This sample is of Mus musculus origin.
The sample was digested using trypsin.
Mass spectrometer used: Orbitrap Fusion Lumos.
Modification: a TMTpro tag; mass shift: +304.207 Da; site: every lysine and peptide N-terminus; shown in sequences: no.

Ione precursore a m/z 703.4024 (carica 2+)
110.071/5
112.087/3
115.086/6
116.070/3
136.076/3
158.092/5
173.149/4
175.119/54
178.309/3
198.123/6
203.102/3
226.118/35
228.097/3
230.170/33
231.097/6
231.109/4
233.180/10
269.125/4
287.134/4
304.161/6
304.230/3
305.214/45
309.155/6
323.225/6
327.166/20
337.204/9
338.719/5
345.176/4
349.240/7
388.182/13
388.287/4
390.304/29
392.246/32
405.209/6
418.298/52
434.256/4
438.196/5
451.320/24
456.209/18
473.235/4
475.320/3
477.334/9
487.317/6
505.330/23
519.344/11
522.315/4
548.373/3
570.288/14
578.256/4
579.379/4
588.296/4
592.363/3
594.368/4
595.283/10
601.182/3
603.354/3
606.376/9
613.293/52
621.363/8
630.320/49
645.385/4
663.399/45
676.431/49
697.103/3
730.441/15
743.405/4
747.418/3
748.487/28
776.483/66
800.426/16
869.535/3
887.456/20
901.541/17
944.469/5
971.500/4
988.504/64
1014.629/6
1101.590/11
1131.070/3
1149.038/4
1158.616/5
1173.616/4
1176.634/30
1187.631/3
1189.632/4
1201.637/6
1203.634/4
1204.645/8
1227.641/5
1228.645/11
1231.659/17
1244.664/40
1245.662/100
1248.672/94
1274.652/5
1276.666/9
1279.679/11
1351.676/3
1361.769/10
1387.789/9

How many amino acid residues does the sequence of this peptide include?
Residue count: 10.

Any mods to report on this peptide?
No, there is none to report.

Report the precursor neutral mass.
Multiplying (m/z − 1.00728) by 2 gives a neutral mass of 1404.790 Da.

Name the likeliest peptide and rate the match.
ITSGIPQTER, probability 0.99

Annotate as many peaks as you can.
112.087 is imm. R-NH3 | 158.092 is y1-NH3 | 175.119 is y1 | 287.134 is y2-NH3 | 304.161 is y2 | 305.214 is cleaved tag | 309.155 is int. PQT-H2O | 327.166 is int. PQT | 388.182 is y3-NH3 | 390.304 is a1 | 405.209 is y3 | 418.298 is b1 | 456.209 is int. PQTE | 519.344 is b2 | 606.376 is b3 | 613.293 is y5-NH3 | 630.320 is y5 | 645.385 is b4-H2O | 663.399 is b4 | 743.405 is y6 | 748.487 is a5 | 776.483 is b5 | 800.426 is y7 | 887.456 is y8 | 988.504 is y9

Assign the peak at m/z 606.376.
You are looking at b3 at m/z 606.376, which corresponds to the first 3 residues (ITS), charge 1+.

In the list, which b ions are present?
b1, b2, b3, b4 and b5.